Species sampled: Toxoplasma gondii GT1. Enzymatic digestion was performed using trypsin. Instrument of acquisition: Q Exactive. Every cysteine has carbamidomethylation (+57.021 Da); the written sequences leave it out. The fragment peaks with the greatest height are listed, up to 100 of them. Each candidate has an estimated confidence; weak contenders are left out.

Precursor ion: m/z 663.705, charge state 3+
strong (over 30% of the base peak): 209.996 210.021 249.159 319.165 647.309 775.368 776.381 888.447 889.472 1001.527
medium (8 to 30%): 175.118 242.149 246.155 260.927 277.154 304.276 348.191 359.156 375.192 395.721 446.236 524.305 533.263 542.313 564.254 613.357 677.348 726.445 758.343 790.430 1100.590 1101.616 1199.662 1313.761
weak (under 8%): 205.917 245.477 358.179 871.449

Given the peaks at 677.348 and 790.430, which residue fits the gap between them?
Subtraction gives 113.082, which matches the residue mass of leucine or isoleucine (L/I) (113.084).

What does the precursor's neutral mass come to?
From (m/z − 1.00728) × 3 we get 1988.093 Da.

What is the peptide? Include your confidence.
  LYASEILVVLLQNSAEAR, 99%

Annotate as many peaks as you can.
775.368: y7
647.309: y6
888.447: y8
249.159: a2
1001.527: y9
246.155: y2
533.263: y5
758.343: y7-NH3
677.348: b6
790.430: b7
277.154: b2
175.118: y1
359.156: internal SAEA
1100.590: y10
1199.662: y11
446.236: y4
348.191: b3
564.254: b5
242.149: internal LQ
375.192: y3

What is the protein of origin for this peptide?
Putative beta-catenin family protein 1 (TGGT1_239930, S7VZY8), residues 260 to 277.

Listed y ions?
y1, y2, y3, y4, y5, y6, y7, y8, y9, y10 and y11.